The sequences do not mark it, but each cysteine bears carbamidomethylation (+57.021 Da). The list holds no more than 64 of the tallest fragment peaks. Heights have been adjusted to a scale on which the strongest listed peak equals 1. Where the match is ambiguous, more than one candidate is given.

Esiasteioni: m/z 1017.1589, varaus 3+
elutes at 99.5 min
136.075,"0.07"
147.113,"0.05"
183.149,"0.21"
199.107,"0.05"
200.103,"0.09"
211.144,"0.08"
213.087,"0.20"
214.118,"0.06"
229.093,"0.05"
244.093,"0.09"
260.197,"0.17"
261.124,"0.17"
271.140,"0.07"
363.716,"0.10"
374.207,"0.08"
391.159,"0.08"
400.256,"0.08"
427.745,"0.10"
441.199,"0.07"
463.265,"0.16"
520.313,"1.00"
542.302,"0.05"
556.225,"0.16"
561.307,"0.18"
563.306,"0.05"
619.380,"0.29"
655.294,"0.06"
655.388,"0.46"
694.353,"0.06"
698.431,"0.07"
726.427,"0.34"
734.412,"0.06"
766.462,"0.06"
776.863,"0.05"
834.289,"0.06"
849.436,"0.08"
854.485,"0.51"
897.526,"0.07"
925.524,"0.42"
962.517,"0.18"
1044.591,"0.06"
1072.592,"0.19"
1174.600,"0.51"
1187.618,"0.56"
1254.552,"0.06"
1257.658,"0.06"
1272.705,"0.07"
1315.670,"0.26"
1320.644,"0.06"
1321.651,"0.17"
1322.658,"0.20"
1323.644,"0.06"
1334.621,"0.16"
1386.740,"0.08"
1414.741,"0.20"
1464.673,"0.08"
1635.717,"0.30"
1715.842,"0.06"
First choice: RLGGSALAQAFDQVGDECPDLDDVPYLK
Match confidence: 0.99
Modified residues: only the fixed ones; Molecular formula: C132H205N35O46S; Calculated mass: 3048.4499 Da; Mass error: +1.6 ppm; Matched intensity: 80%; Bonds covered: 18 of 27; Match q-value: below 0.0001; From protein: phosphoribosylformylglycinamidine synthase (KK1_045178, A0A151QUH5); Location: 880-907; Organism: Cajanus cajan
What each peak is:
520.313 y(4)
1187.618 b(12)
1174.600 y(10)
854.485 b(9)
655.388 b(7)
925.524 b(10)
726.427 b(8)
1635.717 y(14)
619.380 y(5)
1315.670 b(13)
213.087 int(PD)
1414.741 b(14)
1072.592 b(11)
962.517 y(8)
260.197 y(2)
261.124 int(PY)
463.265 b(10)^2
1334.621 y(11)
556.225 int(PDLDD)
427.745 b(9)^2
363.716 b(8)^2
244.093 int(DQ)
200.103 int(AQ)
391.159 int(FDQ)
849.436 y(7)
374.207 int(PYL)
136.075 imm. Y
441.199 int(PDLD)
698.431 a(8)
271.140 int(AQA)
897.526 a(10)
734.412 y(6)
1044.591 a(11)
1715.842 b(17)
655.294 int(PDLDDV)
542.302 b(6)
147.113 y(1)

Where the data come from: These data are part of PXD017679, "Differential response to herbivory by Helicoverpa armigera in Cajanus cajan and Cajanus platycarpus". Species of origin: Cajanus cajan. Sample conditions: material: leaf. Digestion protease: trypsin. The spectra were recorded on Q Exactive HF.